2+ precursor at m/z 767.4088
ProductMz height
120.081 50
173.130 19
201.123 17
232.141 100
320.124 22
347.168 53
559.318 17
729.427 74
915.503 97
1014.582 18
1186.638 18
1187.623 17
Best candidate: VTFGDVWGLLVDGR
Confidence in the match: 99%
Formula: C71H108N18O20
Theoretical neutral mass: 1532.7987 Da
Matched intensity: 100%
Cleavages seen: 8 of 13
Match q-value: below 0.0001
Source protein: citrate synthase (unknown stereospecificity) (RAM_43385, A0A9R0UDN2)
Location: 57-70
Measured neutral mass: 1532.803 Da
Annotation: 120.081 (imm F); 173.130 (a2); 201.123 (b2); 232.141 (y2); 320.124 (internal FGD); 347.168 (y3); 559.318 (y5); 729.427 (y7); 915.503 (y8); 1014.582 (y9); 1186.638 (y11); 1187.623 (b11)

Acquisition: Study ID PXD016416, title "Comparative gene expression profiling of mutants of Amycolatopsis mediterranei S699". Sample: Amycolatopsis mediterranei S699. Sample conditions: material: cells. Digested with trypsin. Instrument for these spectra: Q Exactive.